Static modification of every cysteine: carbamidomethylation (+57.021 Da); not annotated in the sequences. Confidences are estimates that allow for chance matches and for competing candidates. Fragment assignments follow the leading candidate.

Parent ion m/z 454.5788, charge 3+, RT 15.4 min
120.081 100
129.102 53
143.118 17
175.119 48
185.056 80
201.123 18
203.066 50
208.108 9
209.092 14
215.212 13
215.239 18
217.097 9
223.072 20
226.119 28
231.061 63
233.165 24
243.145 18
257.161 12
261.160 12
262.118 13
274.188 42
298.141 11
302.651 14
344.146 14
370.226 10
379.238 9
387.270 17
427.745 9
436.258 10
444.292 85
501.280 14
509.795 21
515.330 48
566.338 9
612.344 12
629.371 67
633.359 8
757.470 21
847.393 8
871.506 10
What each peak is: y1 at 175.119, y2 at 274.188, y3 at 387.270, y4 at 444.292, y5 at 515.330, y6 at 629.371, y7 at 757.470, y7++ at 379.238, y8 at 871.506, y8++ at 436.258, y9++ at 509.795, y10++ at 566.338, b2 at 231.061, b3 at 344.146, b7 at 847.393, y2-NH3 at 257.161, y6-NH3 at 612.344, y8-NH3++ at 427.745, y9-NH3++ at 501.280, a2 at 203.066, internal-LF-CO at 233.165, internal-NK at 243.145, internal-LF at 261.160, internal-FN at 262.118, F immonium at 120.081
Top candidate: DDLFNKNAGIVR
Conf.: very high
Other contenders: none
Matched intensity: 70%; Bonds covered: 10 of 11; Protein: Malate dehydrogenase (LOC100841882, A0A0Q3GPP4)

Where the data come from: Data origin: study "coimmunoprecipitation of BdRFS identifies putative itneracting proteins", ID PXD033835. Species sampled: Brachypodium distachyon. Sample details: material: leaf; health: healthy; extract: co-immunoprecipitation eluate, in-gel trypsin digest. Enzyme used for proteolysis: trypsin. The instrument was Q Exactive HF, and the fragmentation method was HCD.